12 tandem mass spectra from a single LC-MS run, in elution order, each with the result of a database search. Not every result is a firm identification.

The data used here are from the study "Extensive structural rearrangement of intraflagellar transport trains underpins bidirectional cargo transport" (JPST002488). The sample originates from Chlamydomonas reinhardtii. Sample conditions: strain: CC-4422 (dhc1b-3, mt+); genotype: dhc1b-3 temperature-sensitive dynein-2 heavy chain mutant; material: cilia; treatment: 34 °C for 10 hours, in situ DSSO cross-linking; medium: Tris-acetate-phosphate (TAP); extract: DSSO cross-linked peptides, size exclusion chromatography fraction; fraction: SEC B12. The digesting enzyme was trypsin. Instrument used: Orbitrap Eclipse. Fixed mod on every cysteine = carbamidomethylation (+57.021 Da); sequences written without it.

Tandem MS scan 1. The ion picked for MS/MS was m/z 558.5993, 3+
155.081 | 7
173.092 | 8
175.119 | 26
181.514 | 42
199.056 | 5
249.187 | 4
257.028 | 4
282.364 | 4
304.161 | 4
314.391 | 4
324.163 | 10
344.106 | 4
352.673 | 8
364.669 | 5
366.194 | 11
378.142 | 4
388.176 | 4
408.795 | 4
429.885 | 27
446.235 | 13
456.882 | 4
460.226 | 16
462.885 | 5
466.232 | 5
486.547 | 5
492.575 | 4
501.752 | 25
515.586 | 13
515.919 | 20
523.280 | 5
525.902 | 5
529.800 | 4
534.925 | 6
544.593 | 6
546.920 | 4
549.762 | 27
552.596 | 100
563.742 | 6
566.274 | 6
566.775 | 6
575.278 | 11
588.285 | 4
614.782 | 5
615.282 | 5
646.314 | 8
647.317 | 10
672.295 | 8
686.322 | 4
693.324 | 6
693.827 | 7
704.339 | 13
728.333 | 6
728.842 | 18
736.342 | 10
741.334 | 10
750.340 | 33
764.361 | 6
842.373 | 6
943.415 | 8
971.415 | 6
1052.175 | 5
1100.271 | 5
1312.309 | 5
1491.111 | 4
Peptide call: EAADREAAEREAAER
Estimated probability: 98%
Protein's organism: Chlamydomonas reinhardtii
Peak labels:
173.092,a2
175.119,y1
304.161,y2
366.194,y6^2
446.235,y4
466.232,y8^2
501.752,y9^2
515.586,y14^3
515.919,y14^3 13C
552.596,precursor-H2O^3
566.274,y10^2
566.775,y10^2 13C
575.278,y5
614.782,b11^2
615.282,b11^2 13C
672.295,b6
693.324,y12-NH3^2
693.827,y12-NH3^2 13C
728.842,y13-NH3^2
741.334,b14-H2O^2
750.340,b14^2
764.361,y14-NH3^2
943.415,b9

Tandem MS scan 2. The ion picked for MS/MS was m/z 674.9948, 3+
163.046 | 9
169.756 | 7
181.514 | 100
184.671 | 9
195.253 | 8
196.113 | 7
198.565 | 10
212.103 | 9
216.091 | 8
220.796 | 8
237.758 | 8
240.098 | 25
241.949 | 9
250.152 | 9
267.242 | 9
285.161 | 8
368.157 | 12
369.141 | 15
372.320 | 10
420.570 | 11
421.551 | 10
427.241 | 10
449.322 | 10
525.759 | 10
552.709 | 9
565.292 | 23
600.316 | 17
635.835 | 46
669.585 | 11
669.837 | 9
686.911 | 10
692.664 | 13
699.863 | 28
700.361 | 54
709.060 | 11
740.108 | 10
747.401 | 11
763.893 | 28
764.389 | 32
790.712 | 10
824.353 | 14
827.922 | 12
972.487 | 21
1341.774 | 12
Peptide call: (pyro)-QQQQQGRPGSATPASAASGGR
Estimated probability: 60%
Peak labels:
212.103,a2
240.098,b2
368.157,b3
700.361,y16^2
764.389,y17^2

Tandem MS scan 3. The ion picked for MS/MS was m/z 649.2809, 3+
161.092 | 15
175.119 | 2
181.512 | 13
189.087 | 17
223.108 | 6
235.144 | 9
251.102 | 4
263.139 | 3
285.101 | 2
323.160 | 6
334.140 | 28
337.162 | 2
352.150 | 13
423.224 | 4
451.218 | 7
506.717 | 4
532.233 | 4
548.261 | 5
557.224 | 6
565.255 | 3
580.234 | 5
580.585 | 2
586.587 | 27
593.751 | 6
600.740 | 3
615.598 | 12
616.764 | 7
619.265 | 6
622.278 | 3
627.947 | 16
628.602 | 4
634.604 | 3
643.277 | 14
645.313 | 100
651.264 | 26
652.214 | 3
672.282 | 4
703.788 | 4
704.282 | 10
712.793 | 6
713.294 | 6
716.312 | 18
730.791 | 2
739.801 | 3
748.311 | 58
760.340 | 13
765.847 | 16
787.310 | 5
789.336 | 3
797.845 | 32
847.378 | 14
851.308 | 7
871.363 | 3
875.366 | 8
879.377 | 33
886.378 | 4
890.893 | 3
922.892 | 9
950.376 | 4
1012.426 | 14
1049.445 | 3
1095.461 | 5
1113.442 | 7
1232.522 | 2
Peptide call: TSYVAQHM(ox)HDDPGMNAR
Estimated probability: 99%
Protein's organism: Chlamydomonas reinhardtii
Peak labels:
161.092,a2
175.119,y1
189.087,b2
223.108,internal SY-CO
235.144,internal YV-CO
251.102,internal SY
263.139,internal YV
285.101,internal HM(ox)
323.160,y6^2
334.140,b3-H2O
337.162,internal AQH
352.150,b3
423.224,a4
451.218,b4
506.717,y9^2
532.233,y14^3
548.261,y5
580.234,y10^2
586.587,y15^3
593.751,b10^2
615.598,y16^3
627.947,precursor-CH4SO^3
643.277,precursor-H2O^3
645.313,y6
651.264,b11^2
703.788,y12-H2O^2
704.282,y12-NH3^2
712.793,y12^2
713.294,y12^2 13C
716.312,y13-CH4SO^2
739.801,y13-NH3^2
748.311,y13^2
760.340,y7
765.847,y14-CH4SO^2
789.336,y14-NH3^2
797.845,y14^2
847.378,y15-CH4SO^2
875.366,y8
879.377,y15^2
890.893,y16-CH4SO^2
922.892,y16^2
1012.426,y9
1095.461,y10-CH4SO
1232.522,y11-CH4SO

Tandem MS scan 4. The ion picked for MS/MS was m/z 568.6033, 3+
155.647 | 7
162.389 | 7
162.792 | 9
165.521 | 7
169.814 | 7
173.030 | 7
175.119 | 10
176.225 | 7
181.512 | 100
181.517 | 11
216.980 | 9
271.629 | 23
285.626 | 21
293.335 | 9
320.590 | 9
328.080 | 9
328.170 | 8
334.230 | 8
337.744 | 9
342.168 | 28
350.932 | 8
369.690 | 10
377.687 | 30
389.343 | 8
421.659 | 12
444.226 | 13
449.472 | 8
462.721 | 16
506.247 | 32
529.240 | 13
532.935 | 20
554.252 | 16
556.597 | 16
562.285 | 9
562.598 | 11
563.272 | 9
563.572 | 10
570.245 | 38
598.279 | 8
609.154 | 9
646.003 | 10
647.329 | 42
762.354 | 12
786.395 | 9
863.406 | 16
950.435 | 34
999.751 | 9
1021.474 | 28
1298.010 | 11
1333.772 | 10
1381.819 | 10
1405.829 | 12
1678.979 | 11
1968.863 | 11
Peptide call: RM(ox)EHIASTDCALQR
Estimated probability: 99%
Protein's organism: Chlamydomonas reinhardtii
Peak labels:
175.119,y1
285.626,b4^2
342.168,b5^2
377.687,b6^2
462.721,b8-H2O^2
506.247,b4-CH4SO
529.240,b9^2
562.598,precursor-H2O^3
570.245,b4
647.329,y5
762.354,y6
863.406,y7
950.435,y8
1021.474,y9

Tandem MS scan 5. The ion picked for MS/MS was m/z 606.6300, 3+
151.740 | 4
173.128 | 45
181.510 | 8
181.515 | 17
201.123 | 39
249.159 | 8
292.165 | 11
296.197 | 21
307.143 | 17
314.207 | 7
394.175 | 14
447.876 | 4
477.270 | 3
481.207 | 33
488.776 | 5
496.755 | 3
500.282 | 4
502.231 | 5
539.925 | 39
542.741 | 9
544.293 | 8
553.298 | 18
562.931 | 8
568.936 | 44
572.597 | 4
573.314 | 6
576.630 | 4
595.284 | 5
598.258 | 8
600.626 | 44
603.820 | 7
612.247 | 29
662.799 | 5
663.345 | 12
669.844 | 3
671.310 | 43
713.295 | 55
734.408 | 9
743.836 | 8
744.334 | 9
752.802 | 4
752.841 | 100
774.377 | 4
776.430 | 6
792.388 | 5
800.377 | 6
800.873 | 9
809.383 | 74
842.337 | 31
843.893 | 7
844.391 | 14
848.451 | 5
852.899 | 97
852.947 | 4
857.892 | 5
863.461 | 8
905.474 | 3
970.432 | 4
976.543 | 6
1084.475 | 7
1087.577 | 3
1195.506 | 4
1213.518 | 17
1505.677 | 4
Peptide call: LSIYKENKETMSSCK
Estimated probability: 99%
Protein's organism: Chlamydomonas reinhardtii
Peak labels:
173.128,a2
201.123,b2
292.165,internal YK
296.197,b3-H2O
307.143,y2
314.207,b3
394.175,y3
477.270,b4
481.207,y4
488.776,b8^2
500.282,internal KENK
502.231,y12^3
539.925,y13^3
542.741,y9^2
544.293,b9-H2O^2
553.298,b9^2
568.936,y14^3
598.258,y10-H2O^2
600.626,precursor-H2O^3
603.820,b10^2
612.247,y5
662.799,y11-NH3^2
671.310,y11^2
713.295,y6
734.408,b6
743.836,y12-H2O^2
744.334,y12-NH3^2
752.841,y12^2
800.377,y13-H2O^2
800.873,y13-NH3^2
809.383,y13^2
842.337,y7
843.893,y14-H2O^2
844.391,y14-NH3^2
848.451,b7
852.899,y14^2
970.432,y8
976.543,b8
1084.475,y9
1087.577,b9-H2O
1195.506,y10-H2O
1213.518,y10

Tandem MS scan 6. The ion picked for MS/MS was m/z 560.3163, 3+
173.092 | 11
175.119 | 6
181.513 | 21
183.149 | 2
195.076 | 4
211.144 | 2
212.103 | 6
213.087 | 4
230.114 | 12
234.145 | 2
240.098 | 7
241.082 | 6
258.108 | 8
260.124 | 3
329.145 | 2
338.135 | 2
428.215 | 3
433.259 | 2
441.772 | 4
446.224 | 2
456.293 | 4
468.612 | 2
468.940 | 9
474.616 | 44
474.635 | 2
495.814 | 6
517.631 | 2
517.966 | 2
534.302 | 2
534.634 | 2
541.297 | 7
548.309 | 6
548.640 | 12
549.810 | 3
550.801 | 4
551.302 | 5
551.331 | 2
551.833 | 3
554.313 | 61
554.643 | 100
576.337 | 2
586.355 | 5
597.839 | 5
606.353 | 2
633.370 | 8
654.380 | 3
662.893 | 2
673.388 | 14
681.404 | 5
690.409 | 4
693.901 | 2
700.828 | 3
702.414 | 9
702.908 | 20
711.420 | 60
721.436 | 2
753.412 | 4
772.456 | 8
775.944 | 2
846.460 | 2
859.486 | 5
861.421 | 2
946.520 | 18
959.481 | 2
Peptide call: QEPLISENRRPALR
Estimated probability: 99%
Peak labels:
175.119,y1
183.149,internal PL-CO
211.144,internal PL
230.114,a2
240.098,b2-H2O
241.082,b2-NH3
258.108,b2
338.135,b3-NH3
433.259,y7-NH3^2
441.772,y7^2
456.293,y4
474.616,y12^3
517.631,y13^3
517.966,y13^3 13C
541.297,y9-NH3^2
549.810,y9^2
554.313,precursor-H2O^3
554.643,precursor-NH3^3
597.839,y10-NH3^2
606.353,y10^2
654.380,y11-NH3^2
662.893,y11^2
702.414,y12-H2O^2
702.908,y12-NH3^2
711.420,y12^2
775.944,y13^2

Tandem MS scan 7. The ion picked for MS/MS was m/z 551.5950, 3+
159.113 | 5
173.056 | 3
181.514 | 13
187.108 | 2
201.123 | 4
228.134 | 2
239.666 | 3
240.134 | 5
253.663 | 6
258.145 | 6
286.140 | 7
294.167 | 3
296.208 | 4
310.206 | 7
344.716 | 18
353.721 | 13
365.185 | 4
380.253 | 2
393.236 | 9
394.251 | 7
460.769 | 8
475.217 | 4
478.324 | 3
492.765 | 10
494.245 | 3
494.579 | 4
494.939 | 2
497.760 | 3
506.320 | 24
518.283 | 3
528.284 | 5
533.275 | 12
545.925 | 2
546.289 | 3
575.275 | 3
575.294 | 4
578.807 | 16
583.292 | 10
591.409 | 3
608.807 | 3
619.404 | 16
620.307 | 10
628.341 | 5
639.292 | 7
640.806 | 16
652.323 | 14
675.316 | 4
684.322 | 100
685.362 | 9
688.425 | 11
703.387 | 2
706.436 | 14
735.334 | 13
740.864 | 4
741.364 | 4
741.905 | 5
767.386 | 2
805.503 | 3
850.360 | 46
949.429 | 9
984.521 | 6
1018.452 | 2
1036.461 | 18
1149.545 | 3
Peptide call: DGISDGNGGLKGPM(ox)YR
Estimated probability: 90%
Peak labels:
173.056,b2
228.134,internal GGL
258.145,a3
286.140,b3
494.245,y14^3
494.579,y14^3 13C
497.760,y9^2
575.294,y5-CH4SO
583.292,y11^2
608.807,y12-CH4SO^2
639.292,y5
640.806,y12^2
652.323,y13-CH4SO^2
675.316,y13-H2O^2
684.322,y13^2
703.387,y6-CH4SO
740.864,y14^2
741.364,y14^2 13C
767.386,y6
Another precursor seems to contribute: RHVLISVDDSPASMK, 3+, precursor 552.29. Ions: b2 294.167, y3 365.185, b3 393.236, b4 506.320, y5 533.275, b5 619.404, y6 620.307, b6 706.436, y7 735.334, b7 805.503, y8 850.360, y9 949.429, y10 1036.461, y11 1149.545

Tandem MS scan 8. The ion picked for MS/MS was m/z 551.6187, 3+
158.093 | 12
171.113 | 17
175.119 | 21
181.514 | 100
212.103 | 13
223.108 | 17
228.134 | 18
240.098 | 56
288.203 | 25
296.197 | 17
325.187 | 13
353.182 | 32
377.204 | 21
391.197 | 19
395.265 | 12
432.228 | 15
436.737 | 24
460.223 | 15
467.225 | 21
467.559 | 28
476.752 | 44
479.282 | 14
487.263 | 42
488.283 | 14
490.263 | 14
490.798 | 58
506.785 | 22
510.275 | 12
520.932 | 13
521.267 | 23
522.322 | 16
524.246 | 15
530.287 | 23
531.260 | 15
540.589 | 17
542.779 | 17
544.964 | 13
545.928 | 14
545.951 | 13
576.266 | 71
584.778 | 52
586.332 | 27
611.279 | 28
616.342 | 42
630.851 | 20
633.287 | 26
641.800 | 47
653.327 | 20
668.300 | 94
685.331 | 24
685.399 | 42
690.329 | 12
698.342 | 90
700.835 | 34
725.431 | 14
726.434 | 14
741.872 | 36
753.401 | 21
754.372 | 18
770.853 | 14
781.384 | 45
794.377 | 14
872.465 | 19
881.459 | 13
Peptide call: GLIKQQGM(ox)LGSFSDR
Estimated probability: 99%
Protein's organism: Chlamydomonas reinhardtii
Peak labels:
158.093,y1-NH3
171.113,b2
175.119,y1
391.197,y7^2
395.265,b4-NH3
436.737,b8^2
524.246,y4
530.287,precursor-CH4SO^3
611.279,y5
653.327,y12-CH4SO^2
668.300,y6
685.331,y12^2
725.431,b7
741.872,y13^2
781.384,y7
872.465,b8

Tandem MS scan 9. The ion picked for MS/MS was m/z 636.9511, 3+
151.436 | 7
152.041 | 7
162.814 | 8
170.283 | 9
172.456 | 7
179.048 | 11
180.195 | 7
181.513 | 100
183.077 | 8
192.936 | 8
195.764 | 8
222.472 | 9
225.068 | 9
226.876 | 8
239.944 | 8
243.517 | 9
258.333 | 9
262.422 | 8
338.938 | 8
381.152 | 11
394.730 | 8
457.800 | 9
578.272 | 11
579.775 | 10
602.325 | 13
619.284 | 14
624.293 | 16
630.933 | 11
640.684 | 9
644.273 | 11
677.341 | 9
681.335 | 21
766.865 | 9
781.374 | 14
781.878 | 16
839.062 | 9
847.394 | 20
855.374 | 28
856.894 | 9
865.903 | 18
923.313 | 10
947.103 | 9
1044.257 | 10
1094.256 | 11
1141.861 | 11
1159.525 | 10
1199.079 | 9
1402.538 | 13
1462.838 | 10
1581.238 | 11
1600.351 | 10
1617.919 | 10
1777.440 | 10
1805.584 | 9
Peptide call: none found

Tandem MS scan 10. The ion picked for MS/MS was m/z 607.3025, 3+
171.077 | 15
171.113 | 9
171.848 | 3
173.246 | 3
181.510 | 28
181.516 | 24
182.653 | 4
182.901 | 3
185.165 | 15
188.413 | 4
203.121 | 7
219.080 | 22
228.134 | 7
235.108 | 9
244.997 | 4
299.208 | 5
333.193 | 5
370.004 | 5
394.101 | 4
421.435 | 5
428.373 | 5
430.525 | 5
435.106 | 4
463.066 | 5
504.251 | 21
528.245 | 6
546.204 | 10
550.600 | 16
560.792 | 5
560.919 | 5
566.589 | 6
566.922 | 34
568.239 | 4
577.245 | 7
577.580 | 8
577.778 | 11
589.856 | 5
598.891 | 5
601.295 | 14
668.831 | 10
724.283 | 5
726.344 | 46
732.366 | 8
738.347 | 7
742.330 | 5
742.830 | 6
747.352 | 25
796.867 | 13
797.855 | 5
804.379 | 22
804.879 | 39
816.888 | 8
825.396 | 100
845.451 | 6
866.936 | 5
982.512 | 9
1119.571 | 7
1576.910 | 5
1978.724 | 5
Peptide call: GIGVENMHHLNDGLWK
Estimated probability: 99%
Protein's organism: Chlamydomonas reinhardtii
Peak labels:
171.113,b2
228.134,b3
333.193,y2
550.600,y14^3
601.295,precursor-H2O^3
732.366,y6
738.347,y12-H2O^2
747.352,y12^2
816.888,y14-NH3^2
825.396,y14^2
845.451,y7
982.512,y8
1119.571,y9

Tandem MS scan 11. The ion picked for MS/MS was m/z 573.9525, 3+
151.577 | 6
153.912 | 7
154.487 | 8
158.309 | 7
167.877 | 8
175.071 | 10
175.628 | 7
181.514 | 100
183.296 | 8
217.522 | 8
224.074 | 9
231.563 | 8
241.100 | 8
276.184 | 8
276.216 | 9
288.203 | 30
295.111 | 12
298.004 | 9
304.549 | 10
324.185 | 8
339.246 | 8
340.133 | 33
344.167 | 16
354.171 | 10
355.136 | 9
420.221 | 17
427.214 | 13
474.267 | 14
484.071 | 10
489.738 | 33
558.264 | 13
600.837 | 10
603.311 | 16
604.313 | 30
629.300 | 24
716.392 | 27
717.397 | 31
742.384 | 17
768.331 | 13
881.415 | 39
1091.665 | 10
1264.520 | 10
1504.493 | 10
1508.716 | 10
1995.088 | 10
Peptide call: no peptide assigned

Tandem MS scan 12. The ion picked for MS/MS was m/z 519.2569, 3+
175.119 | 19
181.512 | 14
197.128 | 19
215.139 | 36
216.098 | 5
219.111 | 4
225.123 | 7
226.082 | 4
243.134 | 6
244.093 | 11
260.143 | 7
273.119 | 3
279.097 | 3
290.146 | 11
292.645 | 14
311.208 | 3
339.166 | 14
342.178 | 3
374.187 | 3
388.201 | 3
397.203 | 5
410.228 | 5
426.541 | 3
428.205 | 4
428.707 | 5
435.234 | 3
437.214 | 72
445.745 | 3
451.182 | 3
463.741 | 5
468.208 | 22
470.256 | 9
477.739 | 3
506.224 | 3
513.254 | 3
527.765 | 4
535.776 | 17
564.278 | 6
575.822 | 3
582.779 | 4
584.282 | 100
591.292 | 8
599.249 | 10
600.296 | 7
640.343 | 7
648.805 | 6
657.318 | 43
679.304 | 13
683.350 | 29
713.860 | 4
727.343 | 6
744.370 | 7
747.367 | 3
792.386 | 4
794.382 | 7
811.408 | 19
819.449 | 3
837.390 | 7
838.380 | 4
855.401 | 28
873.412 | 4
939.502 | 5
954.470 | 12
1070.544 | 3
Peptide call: ELNEMKQVFFDR
Estimated probability: 99%
Protein's organism: Chlamydomonas reinhardtii
Peak labels:
175.119,y1
215.139,a2
216.098,internal NE-CO
219.111,y3^2
225.123,b2-H2O
226.082,internal NE-H2O
243.134,b2
244.093,internal NE
260.143,internal MK
273.119,y2-NH3
290.146,y2
292.645,y4^2
339.166,b3-H2O
342.178,y5^2
388.201,internal MKQ
397.203,y6-H2O^2
428.205,b7-H2O^2
437.214,y3
468.208,b4-H2O
470.256,y7^2
477.739,b8-H2O^2
513.254,precursor-H2O^3
535.776,y8^2
584.282,y4
591.292,y9-H2O^2
599.249,b5-H2O
600.296,y9^2
648.805,y10-NH3^2
657.318,y10^2
683.350,y5
713.860,y11^2
727.343,b6-H2O
794.382,y6-NH3
811.408,y6
855.401,b7-H2O
873.412,b7
939.502,y7
954.470,b8-H2O
1070.544,y8